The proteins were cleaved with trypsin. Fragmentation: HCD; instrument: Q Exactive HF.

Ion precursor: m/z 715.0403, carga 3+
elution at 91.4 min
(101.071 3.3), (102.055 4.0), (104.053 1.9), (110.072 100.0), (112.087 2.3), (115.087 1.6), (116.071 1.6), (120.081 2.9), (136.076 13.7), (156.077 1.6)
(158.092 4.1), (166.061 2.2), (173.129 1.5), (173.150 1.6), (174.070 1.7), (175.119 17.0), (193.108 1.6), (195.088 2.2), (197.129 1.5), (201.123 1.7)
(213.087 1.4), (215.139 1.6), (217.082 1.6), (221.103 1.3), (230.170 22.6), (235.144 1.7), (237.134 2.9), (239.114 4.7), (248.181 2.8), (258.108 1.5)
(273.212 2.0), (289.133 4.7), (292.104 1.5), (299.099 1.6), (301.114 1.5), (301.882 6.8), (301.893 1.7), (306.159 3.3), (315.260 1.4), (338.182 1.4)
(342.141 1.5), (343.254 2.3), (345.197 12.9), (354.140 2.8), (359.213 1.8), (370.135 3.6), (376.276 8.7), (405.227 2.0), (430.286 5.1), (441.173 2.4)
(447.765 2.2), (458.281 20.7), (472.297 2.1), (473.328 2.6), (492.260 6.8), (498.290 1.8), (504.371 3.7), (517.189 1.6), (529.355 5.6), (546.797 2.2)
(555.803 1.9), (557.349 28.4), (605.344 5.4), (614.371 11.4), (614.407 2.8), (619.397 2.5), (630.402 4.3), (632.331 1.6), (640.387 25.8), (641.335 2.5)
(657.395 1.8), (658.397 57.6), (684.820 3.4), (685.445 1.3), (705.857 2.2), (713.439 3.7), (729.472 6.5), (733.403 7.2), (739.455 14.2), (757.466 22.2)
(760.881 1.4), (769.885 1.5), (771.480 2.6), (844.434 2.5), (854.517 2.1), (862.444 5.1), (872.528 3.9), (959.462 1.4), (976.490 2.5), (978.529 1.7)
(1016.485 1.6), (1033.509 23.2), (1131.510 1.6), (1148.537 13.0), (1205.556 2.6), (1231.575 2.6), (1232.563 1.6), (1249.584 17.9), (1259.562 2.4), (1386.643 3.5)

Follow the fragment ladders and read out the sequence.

The precursor appears at m/z 715.0403 with charge 3+; its neutral mass is 2142.099 Da.

Start at 19.018 (water plus a proton) and follow the y series from the C-terminus:
y1 175.119: +156.101 = R
y2 306.159: +131.040 = M
y3 405.227: +99.068 = V
y4 492.260: +87.033 = S
y5 605.344: +113.084 = L/I
y6 733.403: +128.059 = Q
y7 862.444: +129.041 = E
y8 976.490: +114.046 = N
y9 1033.509: +57.019 = G
y10 1148.537: +115.028 = D
y11 1249.584: +101.047 = T
y12 1386.643: +137.059 = H
From the last y ion to the intact peptide (MH+): 756.46 = an open gap

b ladder as read from the N-terminus, with a proton (1.007) as the base:
b1 345.197: +344.190 = D with the terminal +229.16
b2 458.281: +113.084 = L/I
b3 557.349: +99.068 = V
b4 658.397: +101.048 = T
b5 757.466: +99.069 = V

Calculated mass 2142.094 Da; matched peptide [TMT6plex]-DLVTVHTDGNEQLSVMR. The ladders do not distinguish L from I.

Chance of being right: 0.99
Annotated peaks:
Imm-Q	101.071
Imm-E	102.055
Imm-M	104.053
Imm-H	110.072
Imm-R-17	112.087
y1-17	158.092
int(VT-28)	173.129
y1	175.119
int(VT)	201.123
int(TD)	217.082
int(HT-18)	221.103
whole tag	230.170
int(VH)	237.134
int(HT)	239.114
int(EQ)	258.108
y2-17	289.133
int(GNE)	301.114
y2	306.159
int(TVH)	338.182
b1	345.197
int(HTD)	354.140
y3	405.227
a2	430.286
b6(2+)	447.765
b2	458.281
y4	492.260
b7(2+)	498.290
a3	529.355
b8-18(2+)	546.797
b8(2+)	555.803
b3	557.349
y5	605.344
a4	630.402
b10-18(2+)	632.331
b4-18	640.387
b10(2+)	641.335
b4	658.397
y12-18(2+)	684.820
b11(2+)	705.857
a5	729.472
y6	733.403
b5-18	739.455
b5	757.466
b12-18(2+)	760.881
b12(2+)	769.885
y7-18	844.434
y7	862.444
y8-17	959.462
y8	976.490
y9-17	1016.485
y9	1033.509
y10-17	1131.510
y10	1148.537
y11-18	1231.575
y11-17	1232.563
y11	1249.584
y12	1386.643